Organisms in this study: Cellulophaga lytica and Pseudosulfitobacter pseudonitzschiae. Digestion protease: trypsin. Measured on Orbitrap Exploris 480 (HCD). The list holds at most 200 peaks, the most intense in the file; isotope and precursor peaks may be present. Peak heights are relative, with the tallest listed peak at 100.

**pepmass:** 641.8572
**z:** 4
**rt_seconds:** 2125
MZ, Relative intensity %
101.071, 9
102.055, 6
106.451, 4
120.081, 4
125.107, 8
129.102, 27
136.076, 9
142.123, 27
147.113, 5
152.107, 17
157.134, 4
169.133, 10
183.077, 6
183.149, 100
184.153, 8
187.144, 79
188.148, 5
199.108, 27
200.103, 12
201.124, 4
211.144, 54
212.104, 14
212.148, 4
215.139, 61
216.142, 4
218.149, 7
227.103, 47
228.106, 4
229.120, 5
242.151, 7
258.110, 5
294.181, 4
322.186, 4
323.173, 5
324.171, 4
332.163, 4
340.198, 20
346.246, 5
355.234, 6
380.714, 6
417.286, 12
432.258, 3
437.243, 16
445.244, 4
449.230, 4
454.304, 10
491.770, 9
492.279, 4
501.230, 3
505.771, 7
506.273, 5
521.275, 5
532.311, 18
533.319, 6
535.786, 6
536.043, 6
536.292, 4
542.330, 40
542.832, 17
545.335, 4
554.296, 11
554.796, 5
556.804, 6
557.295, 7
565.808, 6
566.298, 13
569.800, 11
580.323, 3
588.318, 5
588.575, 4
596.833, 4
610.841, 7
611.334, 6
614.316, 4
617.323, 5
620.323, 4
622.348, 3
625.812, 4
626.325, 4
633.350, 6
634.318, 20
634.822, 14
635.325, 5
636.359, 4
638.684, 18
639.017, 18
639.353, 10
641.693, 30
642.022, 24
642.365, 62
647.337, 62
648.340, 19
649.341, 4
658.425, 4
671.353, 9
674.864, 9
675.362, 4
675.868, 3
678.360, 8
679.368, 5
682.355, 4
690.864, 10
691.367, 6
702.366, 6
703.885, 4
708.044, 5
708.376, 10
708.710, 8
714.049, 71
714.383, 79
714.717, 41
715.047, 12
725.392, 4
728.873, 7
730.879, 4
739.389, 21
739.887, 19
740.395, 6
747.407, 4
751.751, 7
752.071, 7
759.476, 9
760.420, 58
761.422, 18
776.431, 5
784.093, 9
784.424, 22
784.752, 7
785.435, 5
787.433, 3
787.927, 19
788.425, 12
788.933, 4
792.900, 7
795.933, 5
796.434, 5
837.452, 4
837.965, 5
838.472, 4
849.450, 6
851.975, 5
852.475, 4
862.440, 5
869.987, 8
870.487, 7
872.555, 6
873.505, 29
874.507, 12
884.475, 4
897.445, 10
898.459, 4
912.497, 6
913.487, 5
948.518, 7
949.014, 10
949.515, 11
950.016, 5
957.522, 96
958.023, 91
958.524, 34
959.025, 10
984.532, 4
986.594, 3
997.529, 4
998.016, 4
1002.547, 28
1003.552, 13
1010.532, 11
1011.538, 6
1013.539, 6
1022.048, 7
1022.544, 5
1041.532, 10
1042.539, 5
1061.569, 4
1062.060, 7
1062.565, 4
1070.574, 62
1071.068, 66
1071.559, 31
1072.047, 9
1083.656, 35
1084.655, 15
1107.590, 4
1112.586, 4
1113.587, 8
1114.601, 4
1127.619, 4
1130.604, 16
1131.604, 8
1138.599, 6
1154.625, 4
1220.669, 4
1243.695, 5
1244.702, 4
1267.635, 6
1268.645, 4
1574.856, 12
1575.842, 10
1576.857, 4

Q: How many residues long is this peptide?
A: Length: 23 residues.

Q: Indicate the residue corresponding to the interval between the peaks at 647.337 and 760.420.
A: Here the gap is 113.083, a match for leucine or isoleucine (L/I) with its residue mass of 113.084.

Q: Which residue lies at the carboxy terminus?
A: It is lysine (K).

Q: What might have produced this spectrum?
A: {"LTPLPEPNKPAYIQELIDDAKAK": "high, 99%"}

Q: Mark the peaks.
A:
101.071 → imm. Q
102.055 → imm. E
129.102 → y1-H2O
136.076 → imm. Y
147.113 → y1
183.149 → int PL-CO
184.153 → int PL-CO isotope
187.144 → a2
188.148 → a2 isotope
199.108 → int TP
201.124 → y2-NH3
211.144 → int PL
212.104 → int PN
212.148 → int PL isotope
215.139 → b2
216.142 → b2 isotope
218.149 → y2
227.103 → int PE
228.106 → int PE isotope
229.120 → int ID
242.151 → int IQ
258.110 → int QE
294.181 → b3-H2O
324.171 → y6^2+
332.163 → int PAY
340.198 → int PNK
346.246 → y3
380.714 → y7^2+
417.286 → y4
437.243 → int PLPE
445.244 → int PAYI
532.311 → y5
533.319 → y5 isotope
556.804 → y10-H2O^2+
557.295 → y10-NH3^2+
565.808 → y10^2+
566.298 → int PEPNK
622.348 → y11^2+
638.684 → y17^3+
639.017 → y17^3+ isotope
639.353 → y17^3+ 2nd isotope
647.337 → y6
648.340 → int PLPEPN
649.341 → int PLPEPN isotope
671.353 → int PNKPAY
703.885 → y12^2+
714.049 → y19^3+
714.383 → y19^3+ isotope
714.717 → y19^3+ 2nd isotope
715.047 → y19^3+ 3rd isotope
730.879 → y13-NH3^2+
751.751 → y20^3+
760.420 → y7
761.422 → y7 isotope
784.093 → y21^3+
784.424 → y21^3+ isotope
784.752 → y21^3+ 2nd isotope
787.927 → y14^2+
788.425 → y14^2+ isotope
788.933 → y14^2+ 2nd isotope
837.452 → b15-H2O^2+
851.975 → y15^2+
852.475 → y15^2+ isotope
873.505 → y8
874.507 → y8 isotope
948.518 → y17-H2O^2+
949.014 → y17-NH3^2+
949.515 → y17-NH3^2+ isotope
950.016 → y17-NH3^2+ 2nd isotope
957.522 → y17^2+
958.023 → y17^2+ isotope
958.524 → y17^2+ 2nd isotope
959.025 → y17^2+ 3rd isotope
984.532 → y9-H2O
1002.547 → y9
1003.552 → y9 isotope
1013.539 → y18-NH3^2+
1022.048 → y18^2+
1022.544 → y18^2+ isotope
1061.569 → y19-H2O^2+
1062.060 → y19-NH3^2+
1062.565 → y19-NH3^2+ isotope
1070.574 → y19^2+
1071.068 → y19^2+ isotope
1112.586 → y10-H2O
1113.587 → y10-NH3
1130.604 → y10
1131.604 → y10 isotope
1243.695 → y11
1244.702 → y11 isotope
1574.856 → y14

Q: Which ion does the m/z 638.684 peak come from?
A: The ion observed at m/z 638.684 is y17^3+. It represents the last 17 residues (PNKPAYIQELIDDAKAK), charge 3+.

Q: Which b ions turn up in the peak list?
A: b2.

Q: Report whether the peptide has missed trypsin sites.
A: Yes, 1: after K21.